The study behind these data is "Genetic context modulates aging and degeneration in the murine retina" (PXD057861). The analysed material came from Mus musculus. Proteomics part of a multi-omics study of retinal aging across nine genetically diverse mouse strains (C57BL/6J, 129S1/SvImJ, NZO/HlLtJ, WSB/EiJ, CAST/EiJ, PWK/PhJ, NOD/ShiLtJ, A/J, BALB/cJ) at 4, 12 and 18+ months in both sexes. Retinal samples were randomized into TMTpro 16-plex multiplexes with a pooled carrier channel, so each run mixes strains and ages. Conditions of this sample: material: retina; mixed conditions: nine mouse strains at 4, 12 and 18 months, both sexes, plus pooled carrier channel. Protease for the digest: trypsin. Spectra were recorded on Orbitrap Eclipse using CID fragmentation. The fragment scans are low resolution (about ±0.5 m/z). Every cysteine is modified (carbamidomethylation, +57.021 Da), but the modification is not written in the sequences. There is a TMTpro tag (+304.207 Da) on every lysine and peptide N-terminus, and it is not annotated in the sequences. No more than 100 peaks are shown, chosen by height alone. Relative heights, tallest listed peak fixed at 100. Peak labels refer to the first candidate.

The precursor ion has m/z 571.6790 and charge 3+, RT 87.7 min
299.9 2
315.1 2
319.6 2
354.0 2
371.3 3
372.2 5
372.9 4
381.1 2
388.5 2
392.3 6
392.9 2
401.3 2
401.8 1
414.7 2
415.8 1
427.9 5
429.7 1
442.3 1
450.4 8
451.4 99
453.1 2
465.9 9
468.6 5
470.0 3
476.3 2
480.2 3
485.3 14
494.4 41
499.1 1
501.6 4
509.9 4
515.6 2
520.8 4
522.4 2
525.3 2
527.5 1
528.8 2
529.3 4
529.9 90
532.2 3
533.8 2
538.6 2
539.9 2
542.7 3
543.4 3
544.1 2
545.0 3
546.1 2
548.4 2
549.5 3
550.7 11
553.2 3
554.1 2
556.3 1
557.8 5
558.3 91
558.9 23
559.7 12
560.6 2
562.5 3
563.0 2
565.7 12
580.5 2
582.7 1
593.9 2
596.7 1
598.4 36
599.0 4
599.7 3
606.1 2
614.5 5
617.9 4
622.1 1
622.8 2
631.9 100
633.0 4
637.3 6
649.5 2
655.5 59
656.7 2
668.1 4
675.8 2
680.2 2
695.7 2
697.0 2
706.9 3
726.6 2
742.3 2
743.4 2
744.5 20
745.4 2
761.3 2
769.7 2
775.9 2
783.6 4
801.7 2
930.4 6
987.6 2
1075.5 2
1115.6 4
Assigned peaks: 451.4 y1 +K, 655.5 y3 +GF, 744.5 b4, 465.9 b6^2 +GE, 987.6 b7 +G, 494.4 b7^2, 529.9 b8^2 +A, 1115.6 b9 +G, 558.3 b9^2, 631.9 b10^2 +F, 614.5 b3-NH3, 485.3 y7^2 or b7-H2O^2, 598.4 y2 or y9^2, 565.7 precursor-H2O^3, 745.4 b4+i
Rank 1: NVLIGEGAGFK, very strong
Formula: C66[13C]14H131N15[15N]4O21
Share of listed intensity explained: 69%
Protein: Medium-chain specific acyl-CoA dehydrogenase, mitochondrial (Acadm, P45952)
Measured neutral mass: 1712.015 Da
Termini: one end was not made by the enzyme
Residues whose order the peaks leave open: N1-I4, G5-E6